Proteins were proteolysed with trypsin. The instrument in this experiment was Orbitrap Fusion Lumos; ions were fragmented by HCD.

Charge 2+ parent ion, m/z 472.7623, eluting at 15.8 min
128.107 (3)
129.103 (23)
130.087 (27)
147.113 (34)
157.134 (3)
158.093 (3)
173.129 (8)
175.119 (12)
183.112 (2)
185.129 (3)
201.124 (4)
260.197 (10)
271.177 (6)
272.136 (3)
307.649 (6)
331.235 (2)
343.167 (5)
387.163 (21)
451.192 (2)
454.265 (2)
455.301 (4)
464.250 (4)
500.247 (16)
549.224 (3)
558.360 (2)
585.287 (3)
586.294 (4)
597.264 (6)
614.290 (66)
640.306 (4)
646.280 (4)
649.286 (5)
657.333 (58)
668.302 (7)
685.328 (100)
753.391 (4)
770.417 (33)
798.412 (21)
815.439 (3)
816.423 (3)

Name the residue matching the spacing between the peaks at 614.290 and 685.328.
Observed difference: 71.038. Matching residue: alanine (A). Residue mass: 71.037.

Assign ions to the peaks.
* 129.103 = y1-H2O+
* 130.087 = y1-NH3+
* 147.113 = y1+
* 157.134 = int AI-CO
* 185.129 = int AI
* 260.197 = y2+
* 272.136 = b2+
* 307.649 = b5++
* 331.235 = y3+
* 343.167 = b6++
* 387.163 = b3+
* 464.250 = p-NH3++
* 500.247 = b4+
* 558.360 = y5+
* 586.294 = a5+
* 597.264 = b5-NH3+
* 614.290 = b5+
* 657.333 = a6+
* 668.302 = b6-NH3+
* 685.328 = b6+
* 770.417 = a7+
* 798.412 = b7+

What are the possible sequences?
{"RDDLNAIK": "99%"}

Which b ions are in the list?
b2, b3, b4, b5, b6 and b7.

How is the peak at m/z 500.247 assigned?
m/z 500.247 is labelled b4+, which refers to the first 4 residues (RDDL), charge 1+.

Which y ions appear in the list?
y1, y2, y3 and y5.

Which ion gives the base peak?
m/z 685.328 is labelled b6+, which refers to the first 6 residues (RDDLNA), charge 1+.